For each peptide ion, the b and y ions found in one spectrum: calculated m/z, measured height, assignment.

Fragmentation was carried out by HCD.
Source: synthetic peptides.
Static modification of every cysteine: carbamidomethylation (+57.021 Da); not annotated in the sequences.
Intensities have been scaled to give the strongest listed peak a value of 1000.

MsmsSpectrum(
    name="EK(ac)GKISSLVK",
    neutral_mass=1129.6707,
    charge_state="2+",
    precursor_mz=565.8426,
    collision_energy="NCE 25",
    data=[(147.113, 850, "y1"), (246.181, 140, "y2"), (300.155, 450, "b2"), (443.256, 70, "b8++"), (492.790, 140, "b9++"), (501.321, 730, "y9++"), (533.329, 110, "y5"), (598.356, 90, "b5"), (646.413, 240, "y6"), (831.530, 1000, "y8"), (885.504, 100, "b8"), (984.572, 380, "b9")]
)

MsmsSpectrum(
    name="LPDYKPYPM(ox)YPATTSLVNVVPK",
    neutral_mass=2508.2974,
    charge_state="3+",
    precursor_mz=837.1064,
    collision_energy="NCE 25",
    data=[(147.113, 69, "y1"), (211.144, 138, "b2"), (244.166, 965, "y2"), (326.171, 103, "b3"), (343.234, 207, "y3"), (489.234, 69, "b4"), (556.345, 138, "y5"), (561.270, 310, "b9++"), (613.361, 1000, "y12++"), (617.329, 172, "b5"), (642.802, 862, "b10++"), (655.414, 276, "y6"), (691.328, 103, "b11++"), (694.893, 345, "y13++"), (726.847, 310, "b12++"), (768.498, 172, "y7"), (777.371, 138, "b13++"), (816.937, 379, "y15++"), (827.895, 103, "b14++"), (855.530, 310, "y8"), (871.411, 69, "b15++"), (877.445, 310, "b7"), (927.953, 69, "b16++"), (946.995, 103, "y17++"), (956.578, 345, "y9"), (977.487, 69, "b17++"), (1011.042, 69, "y18++"), (1034.508, 69, "b18++"), (1057.625, 379, "y10"), (1084.043, 103, "b19++"), (1092.574, 69, "y19++"), (1121.534, 241, "b9"), (1128.662, 172, "y11"), (1133.577, 103, "b20++"), (1150.088, 207, "y20++"), (1198.614, 138, "y21++"), (1225.715, 862, "y12"), (1284.597, 448, "b10"), (1388.778, 103, "y13")]
)

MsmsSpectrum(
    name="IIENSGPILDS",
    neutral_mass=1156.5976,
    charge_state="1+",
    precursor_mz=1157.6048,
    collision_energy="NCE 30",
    data=[(227.175, 330, "b2"), (334.161, 290, "y3"), (356.218, 180, "b3"), (470.261, 160, "b4"), (544.298, 1000, "y5"), (557.293, 170, "b5"), (601.319, 280, "y6"), (614.314, 190, "b6"), (688.351, 80, "y7"), (711.367, 350, "b7"), (824.451, 210, "b8")]
)

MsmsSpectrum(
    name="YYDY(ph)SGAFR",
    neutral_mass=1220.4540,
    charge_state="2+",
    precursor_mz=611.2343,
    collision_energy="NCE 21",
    data=[(175.119, 40, "y1"), (322.187, 40, "y2"), (327.134, 270, "b2"), (393.224, 20, "y3"), (442.161, 90, "b3"), (448.171, 40, "y7++"), (450.246, 60, "y4"), (529.703, 270, "y8++"), (537.278, 140, "y5"), (685.191, 70, "b4"), (772.223, 20, "b5"), (780.308, 140, "y6"), (895.335, 1000, "y7"), (900.281, 20, "b7"), (1047.350, 10, "b8"), (1058.398, 130, "y8")]
)

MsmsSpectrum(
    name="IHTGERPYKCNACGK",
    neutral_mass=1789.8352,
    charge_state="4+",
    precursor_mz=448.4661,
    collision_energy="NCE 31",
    data=[(147.113, 74, "y1"), (204.134, 136, "y2"), (251.150, 469, "b2"), (347.685, 12, "b6++"), (352.198, 37, "b3"), (355.141, 86, "y6++"), (364.165, 235, "y3"), (366.500, 12, "y9+++"), (414.873, 12, "b10+++"), (418.534, 25, "y10+++"), (419.189, 37, "y7++"), (435.202, 247, "y4"), (477.743, 25, "b8++"), (480.555, 136, "y12+++"), (514.238, 1000, "y13+++"), (541.791, 12, "b9++"), (548.917, 62, "b14+++"), (549.245, 296, "y5"), (559.924, 667, "y14+++"), (621.806, 25, "b10++"), (627.298, 37, "y10++"), (691.819, 62, "y11++"), (709.276, 148, "y6"), (720.330, 284, "y12++"), (770.853, 173, "y13++"), (837.371, 25, "y7")]
)

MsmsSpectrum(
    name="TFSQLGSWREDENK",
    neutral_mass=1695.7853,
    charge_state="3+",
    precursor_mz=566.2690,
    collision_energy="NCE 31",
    data=[(147.113, 70, "y1"), (249.123, 200, "b2"), (261.156, 160, "y2"), (336.155, 20, "b3"), (390.198, 40, "y3"), (560.755, 210, "y9++"), (617.297, 270, "y10++"), (681.326, 110, "y11++"), (724.842, 1000, "y12++"), (798.376, 60, "y13++"), (1063.480, 30, "y8"), (1120.502, 120, "y9"), (1233.586, 60, "y10")]
)

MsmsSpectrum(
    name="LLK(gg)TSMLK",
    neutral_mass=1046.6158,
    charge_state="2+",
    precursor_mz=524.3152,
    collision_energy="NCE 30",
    data=[(147.113, 220, "y1"), (227.175, 180, "b2"), (260.197, 100, "y2"), (391.237, 40, "y3"), (411.231, 150, "y6++"), (467.773, 390, "y7++"), (469.313, 190, "b3"), (478.269, 130, "y4"), (570.361, 20, "b4"), (579.317, 460, "y5"), (788.433, 80, "b6"), (821.455, 1000, "y6"), (901.518, 40, "b7"), (934.539, 290, "y7")]
)

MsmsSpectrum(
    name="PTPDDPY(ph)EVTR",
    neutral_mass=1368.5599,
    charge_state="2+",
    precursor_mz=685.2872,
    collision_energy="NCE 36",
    data=[(175.119, 80, "y1"), (199.108, 110, "b2"), (276.167, 50, "y2"), (375.235, 40, "y3"), (422.684, 190, "y6++"), (480.197, 30, "y7++"), (504.278, 30, "y4"), (526.214, 20, "b5"), (586.237, 180, "y9++"), (636.761, 20, "y10++"), (747.307, 40, "y5"), (844.360, 1000, "y6"), (959.387, 190, "y7"), (1074.414, 160, "y8"), (1171.467, 190, "y9"), (1272.514, 10, "y10")]
)

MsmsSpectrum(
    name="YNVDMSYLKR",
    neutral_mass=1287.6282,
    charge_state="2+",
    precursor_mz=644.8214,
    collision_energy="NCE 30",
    data=[(175.119, 160, "y1"), (278.114, 1000, "b2"), (303.214, 220, "y2"), (377.182, 630, "b3"), (399.221, 60, "y6++"), (416.298, 130, "y3"), (456.734, 60, "y7++"), (492.209, 1000, "b4"), (506.268, 190, "y8++"), (563.290, 210, "y9++"), (579.361, 250, "y4"), (623.249, 930, "b5"), (666.393, 330, "y5"), (710.281, 420, "b6"), (797.434, 410, "y6"), (912.461, 890, "y7"), (1011.529, 550, "y8"), (1125.572, 120, "y9")]
)

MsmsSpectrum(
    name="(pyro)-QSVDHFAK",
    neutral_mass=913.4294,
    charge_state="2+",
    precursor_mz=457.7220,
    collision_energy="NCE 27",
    data=[(147.113, 850, "y1"), (199.071, 70, "b2"), (218.150, 570, "y2"), (251.642, 190, "y4++"), (298.140, 100, "b3"), (309.156, 340, "y5++"), (358.690, 400, "y6++"), (365.218, 770, "y3"), (402.206, 170, "y7++"), (413.167, 110, "b4"), (502.277, 680, "y4"), (550.226, 850, "b5"), (617.304, 810, "y5"), (697.294, 780, "b6"), (716.373, 110, "y6"), (768.331, 1000, "b7")]
)

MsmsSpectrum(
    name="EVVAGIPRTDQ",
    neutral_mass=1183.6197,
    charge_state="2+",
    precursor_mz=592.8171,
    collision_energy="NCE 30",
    data=[(147.076, 170, "y1"), (229.118, 480, "b2"), (308.656, 20, "y5++"), (328.187, 170, "b3"), (399.224, 50, "b4"), (456.245, 70, "b5"), (478.762, 30, "y9++"), (519.252, 20, "y4"), (616.305, 1000, "y5"), (729.389, 110, "y6"), (786.410, 730, "y7"), (857.448, 710, "y8"), (956.516, 400, "y9")]
)